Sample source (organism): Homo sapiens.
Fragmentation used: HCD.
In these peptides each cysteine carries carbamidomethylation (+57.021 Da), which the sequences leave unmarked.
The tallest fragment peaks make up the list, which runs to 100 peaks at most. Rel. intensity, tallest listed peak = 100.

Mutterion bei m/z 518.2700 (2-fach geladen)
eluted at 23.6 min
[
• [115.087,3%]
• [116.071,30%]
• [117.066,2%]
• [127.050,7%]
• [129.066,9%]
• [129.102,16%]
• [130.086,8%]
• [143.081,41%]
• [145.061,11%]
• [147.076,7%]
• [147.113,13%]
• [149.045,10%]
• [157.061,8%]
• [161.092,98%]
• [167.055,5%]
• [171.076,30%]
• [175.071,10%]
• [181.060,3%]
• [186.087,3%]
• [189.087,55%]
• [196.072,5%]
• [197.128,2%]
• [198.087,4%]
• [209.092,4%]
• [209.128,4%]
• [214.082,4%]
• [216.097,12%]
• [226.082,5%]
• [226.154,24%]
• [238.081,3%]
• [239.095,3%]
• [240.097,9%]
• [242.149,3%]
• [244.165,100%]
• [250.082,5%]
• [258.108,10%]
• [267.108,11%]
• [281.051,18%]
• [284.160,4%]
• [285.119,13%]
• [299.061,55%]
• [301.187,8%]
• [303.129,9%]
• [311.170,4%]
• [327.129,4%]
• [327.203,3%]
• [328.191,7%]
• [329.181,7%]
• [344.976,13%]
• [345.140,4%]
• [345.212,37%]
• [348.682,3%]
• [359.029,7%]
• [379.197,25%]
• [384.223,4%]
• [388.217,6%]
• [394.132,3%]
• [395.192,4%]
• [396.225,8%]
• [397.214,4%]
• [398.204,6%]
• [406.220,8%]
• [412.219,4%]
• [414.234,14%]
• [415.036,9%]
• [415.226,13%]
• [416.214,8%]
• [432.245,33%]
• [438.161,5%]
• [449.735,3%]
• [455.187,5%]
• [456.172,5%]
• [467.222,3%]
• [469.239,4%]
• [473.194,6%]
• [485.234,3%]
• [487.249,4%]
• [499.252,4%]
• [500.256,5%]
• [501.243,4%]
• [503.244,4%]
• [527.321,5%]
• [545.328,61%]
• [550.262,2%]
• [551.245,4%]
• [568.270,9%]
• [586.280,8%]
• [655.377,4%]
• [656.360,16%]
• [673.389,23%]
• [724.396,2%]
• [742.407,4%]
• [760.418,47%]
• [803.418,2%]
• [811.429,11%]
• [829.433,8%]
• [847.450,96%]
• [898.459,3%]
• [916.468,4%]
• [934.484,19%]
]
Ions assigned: y1-H2O (129.10), y1-NH3 (130.09), int SS-CO (147.08), y1 (147.11), int SS-H2O (157.06), a2 (161.09), b2-H2O (171.08), int SS (175.07), b2 (189.09), int SQ-H2O (198.09), int SQ (216.10), y2-H2O (226.15), int QL (242.15), y2 (244.17), b3-H2O (258.11), int SSQ-H2O (285.12), int SSQ (303.13), int SQL-H2O (311.17), y3-H2O (327.20), int SQL (329.18), b4-H2O (345.14), y3 (345.21), y4-H2O (414.23), int SSQL (416.21), y4 (432.25), b5-H2O (473.19), y5-H2O (527.32), y5 (545.33), b6-H2O (586.28), y6-H2O (655.38), y6-NH3 (656.36), y6 (673.39), y7-H2O (742.41), y7 (760.42), y8-H2O (829.43), y8 (847.45), y9-H2O (916.47), y9 (934.48)
Best candidate: TSSSQLSTPK (prob. 0.99)
Modifications: none; Formula: C42H74N12O18; Mass error: +1.0 ppm; Share of listed intensity explained: 64%; Residues whose order the peaks leave open: none